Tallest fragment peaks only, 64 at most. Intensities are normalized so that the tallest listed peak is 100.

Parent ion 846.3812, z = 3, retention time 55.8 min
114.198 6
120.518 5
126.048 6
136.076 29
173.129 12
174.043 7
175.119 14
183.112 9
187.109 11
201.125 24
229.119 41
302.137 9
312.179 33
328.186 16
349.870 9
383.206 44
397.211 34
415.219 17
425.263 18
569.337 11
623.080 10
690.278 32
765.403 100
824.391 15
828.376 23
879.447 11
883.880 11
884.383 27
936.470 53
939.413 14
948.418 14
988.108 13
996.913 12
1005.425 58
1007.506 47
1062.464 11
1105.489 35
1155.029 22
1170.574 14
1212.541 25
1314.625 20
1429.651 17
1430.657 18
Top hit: IDVSINEC(pam)YDGSYAGNPQDIHR
Conf.: 75%
Could also be: another sequence or form (25%)
Fragment annotation:
114.198 6 ?
120.518 5 ?
126.048 6 ?
136.076 29 immonium Y
173.129 12 ?
174.043 7 ?
175.119 14 y1
183.112 9 ?
187.109 11 int VS
201.125 24 a2
229.119 41 b2
302.137 9 int DVS
312.179 33 y2
328.186 16 b3
349.870 9 ?
383.206 44 y6(2+)
397.211 34 b4-H2O
415.219 17 b4
425.263 18 y3
569.337 11 ?
623.080 10 ?
690.278 32 ?
765.403 100 y6
824.391 15 ?
828.376 23 ?
879.447 11 y7
883.880 11 y15(2+)
884.383 27 ?
936.470 53 y8
939.413 14 y16-H2O(2+)
948.418 14 y16(2+)
988.108 13 ?
996.913 12 y17-NH3(2+)
1005.425 58 y17(2+)
1007.506 47 y9
1062.464 11 ?
1105.489 35 y19(2+)
1155.029 22 y20(2+)
1170.574 14 y10
1212.541 25 y21(2+)
1314.625 20 y12
1429.651 17 y13
1430.657 18 y13+i

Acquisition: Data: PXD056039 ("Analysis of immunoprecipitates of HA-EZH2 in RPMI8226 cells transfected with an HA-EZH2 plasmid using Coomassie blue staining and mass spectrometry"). Taxonomy: Homo sapiens. Sample conditions: strain: RPMI8226; material: myeloma cell line immunoprecipitate; genotype: transfected with HA-EZH2 plasmid; treatment: anti-HA immunoprecipitation (bait HA-EZH2); extract: anti-HA immunoprecipitate, SDS-PAGE gel band, trypsin digest. The protease here was trypsin. Note that the data were acquired on LTQ Orbitrap with HCD fragmentation.